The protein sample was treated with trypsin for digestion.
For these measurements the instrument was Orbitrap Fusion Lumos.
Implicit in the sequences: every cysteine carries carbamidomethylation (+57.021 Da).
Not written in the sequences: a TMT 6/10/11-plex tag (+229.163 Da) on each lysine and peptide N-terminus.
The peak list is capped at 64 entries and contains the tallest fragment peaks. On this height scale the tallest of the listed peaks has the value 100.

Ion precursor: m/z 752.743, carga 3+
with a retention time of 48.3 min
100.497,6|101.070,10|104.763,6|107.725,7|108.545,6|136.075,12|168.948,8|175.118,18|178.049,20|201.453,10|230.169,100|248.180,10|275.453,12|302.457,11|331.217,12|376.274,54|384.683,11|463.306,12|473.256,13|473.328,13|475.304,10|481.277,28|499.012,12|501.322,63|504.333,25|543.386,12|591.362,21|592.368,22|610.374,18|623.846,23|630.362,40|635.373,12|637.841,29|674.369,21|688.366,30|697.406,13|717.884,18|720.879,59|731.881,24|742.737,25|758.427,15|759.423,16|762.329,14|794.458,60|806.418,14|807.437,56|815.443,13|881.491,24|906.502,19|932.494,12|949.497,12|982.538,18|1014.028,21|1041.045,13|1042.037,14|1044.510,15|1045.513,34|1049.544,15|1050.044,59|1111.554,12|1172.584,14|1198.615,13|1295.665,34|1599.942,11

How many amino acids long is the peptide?
It contains 14 residues.

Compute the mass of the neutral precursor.
Computed: 2255.207 Da. Method: (m/z − 1.00728) × 3.

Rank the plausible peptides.
1) ENMKPSETSPSFSK, probability 0.99

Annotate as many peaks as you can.
- 230.169: cleaved tag
- 331.217: a1
- 376.274: y1
- 463.306: y2
- 473.256: b2
- 481.277: b4²⁺
- 592.368: y3-H2O
- 610.374: y3
- 637.841: b7²⁺
- 688.366: b8²⁺
- 697.406: y4
- 731.881: b9²⁺
- 794.458: y5
- 881.491: y6
- 949.497: y13²⁺
- 982.538: y7
- 1198.615: y9
- 1295.665: y10

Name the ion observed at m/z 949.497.
m/z 949.497 is due to y13²⁺, that is, the last 13 residues (NMKPSETSPSFSK), charge 2+.

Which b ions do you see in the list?
b2, b4, b7, b8 and b9.

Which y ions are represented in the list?
y1, y2, y3, y4, y5, y6, y7, y9, y10 and y13.